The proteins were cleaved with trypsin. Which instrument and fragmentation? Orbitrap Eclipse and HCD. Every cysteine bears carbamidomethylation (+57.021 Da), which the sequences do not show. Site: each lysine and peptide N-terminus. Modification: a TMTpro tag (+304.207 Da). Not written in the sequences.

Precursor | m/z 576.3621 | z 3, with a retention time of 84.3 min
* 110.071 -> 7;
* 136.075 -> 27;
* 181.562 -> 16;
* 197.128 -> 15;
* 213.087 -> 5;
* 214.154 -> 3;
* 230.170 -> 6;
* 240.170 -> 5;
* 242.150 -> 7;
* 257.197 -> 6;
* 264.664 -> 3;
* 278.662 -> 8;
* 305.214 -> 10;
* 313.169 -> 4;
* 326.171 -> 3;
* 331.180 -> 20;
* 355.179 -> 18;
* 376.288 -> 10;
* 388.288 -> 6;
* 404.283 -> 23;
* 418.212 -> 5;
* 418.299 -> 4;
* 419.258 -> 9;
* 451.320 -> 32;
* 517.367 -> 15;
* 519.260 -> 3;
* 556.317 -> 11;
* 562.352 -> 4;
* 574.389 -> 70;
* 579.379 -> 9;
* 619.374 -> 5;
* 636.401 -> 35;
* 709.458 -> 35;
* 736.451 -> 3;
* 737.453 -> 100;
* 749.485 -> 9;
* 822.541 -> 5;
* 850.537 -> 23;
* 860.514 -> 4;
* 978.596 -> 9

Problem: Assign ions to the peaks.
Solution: 451.320 y1+ +K | 579.379 y2+ +Q | 636.401 y3+ +G | 749.485 y4+ +L | 404.283 b1+ +V | 517.367 b2+ +L | 574.389 b3+ +G | 737.453 b4+ +Y | 850.537 b5+ +I | 978.596 b6+ +Q | 562.352 y2-NH3+ | 619.374 y3-NH3+ | 860.514 y5-NH3+ | 376.288 a1+ | 709.458 a4+ | 822.541 a5+ | 214.154 int(IQ-CO) | 242.150 int(IQ) | 136.075 imm(Y) | 305.214 tag ion

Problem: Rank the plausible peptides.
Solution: VLGYIQLGQK 99%